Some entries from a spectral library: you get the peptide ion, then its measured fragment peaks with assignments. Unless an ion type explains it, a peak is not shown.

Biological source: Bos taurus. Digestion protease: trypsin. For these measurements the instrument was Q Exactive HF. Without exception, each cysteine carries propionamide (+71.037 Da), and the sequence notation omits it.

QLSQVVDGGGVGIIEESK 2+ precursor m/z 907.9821
1259.65[1000] (y13)
1160.57[931] (y12)
1045.54[809] (y11)
899.46[583] (prec-NH3++)
440.21[564] (b4-NH3)
492.23[507] (y4)
242.15[503] (b2)
605.32[474] (y5)
216.10[472] (int SQ)
214.15[434] (a2)
775.42[404] (y7)
539.28[355] (b5-NH3)
898.97[346] (prec-H2O++)
538.30[307] (b5-H2O)
329.18[305] (b3)
234.14[263] (y2)
556.30[231] (b5)
752.39[214] (b7-H2O)
129.10[212] (y1-H2O)
931.52[208] (y9)
198.09[193] (int SQ-H2O)
Posterior probability: 99%